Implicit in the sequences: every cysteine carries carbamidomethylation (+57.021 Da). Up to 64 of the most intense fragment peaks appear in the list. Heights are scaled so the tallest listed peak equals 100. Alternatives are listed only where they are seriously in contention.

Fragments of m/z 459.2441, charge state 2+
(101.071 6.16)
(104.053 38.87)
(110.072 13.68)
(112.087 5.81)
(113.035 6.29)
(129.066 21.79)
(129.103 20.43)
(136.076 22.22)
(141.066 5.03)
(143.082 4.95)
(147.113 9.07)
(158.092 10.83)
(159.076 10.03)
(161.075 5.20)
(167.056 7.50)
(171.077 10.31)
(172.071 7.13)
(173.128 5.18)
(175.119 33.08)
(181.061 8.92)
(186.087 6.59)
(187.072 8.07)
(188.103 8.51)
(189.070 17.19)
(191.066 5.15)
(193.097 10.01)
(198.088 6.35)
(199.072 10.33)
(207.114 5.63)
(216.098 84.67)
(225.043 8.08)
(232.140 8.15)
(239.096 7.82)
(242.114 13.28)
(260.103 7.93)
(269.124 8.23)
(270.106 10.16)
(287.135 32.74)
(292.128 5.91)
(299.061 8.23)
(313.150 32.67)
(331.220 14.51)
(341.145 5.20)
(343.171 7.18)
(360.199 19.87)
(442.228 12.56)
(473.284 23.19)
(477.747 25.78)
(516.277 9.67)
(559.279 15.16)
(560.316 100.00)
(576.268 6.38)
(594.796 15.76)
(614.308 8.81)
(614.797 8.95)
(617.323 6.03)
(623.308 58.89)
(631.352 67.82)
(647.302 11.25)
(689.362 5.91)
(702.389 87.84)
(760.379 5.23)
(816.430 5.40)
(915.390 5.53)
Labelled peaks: 560.316 y5 | 702.389 y7 | 216.098 b2 | 631.352 y6 | 175.119 y1 | 287.135 b3 | 473.284 y4 | 360.199 y3 | 158.092 y1-NH3 | 199.072 b2-NH3 | 270.106 b3-NH3 | 159.076 internal AS | 188.103 a2 | 269.124 b3-H2O | 232.140 y2 | 343.171 y3-NH3 | 186.087 internal NA | 198.088 b2-H2O | 101.071 Imm-Q | 112.087 Imm-R-NH3 | 816.430 y8 | 341.145 b4-NH3 | 141.066 internal AS-H2O | 143.082 internal AA
Peptide matches:
#1 TNAASIQGR, probability 99%
Molecular formula: C36H64N14O14 | Monoisotopic mass: 916.4726 Da | Precursor error: +1.1 ppm | Backbone bonds with an ion: 8 of 8 | Protein: Gram-negative porin family protein (C7S16_4440, A0AAW9CL64) | Protein positions: 233-241 | Species: Burkholderia thailandensis | Observed mass: 916.474 Da | Peptide ends: one end was not made by the enzyme | Order not shown by the fragments: none

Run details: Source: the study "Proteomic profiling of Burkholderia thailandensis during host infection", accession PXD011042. Organisms in this study: Homo sapiens and Burkholderia thailandensis. Conditions of this sample: extract: total lysate (input); fraction: gel band 9. Proteins were proteolysed with trypsin. Instrument of acquisition: Q Exactive.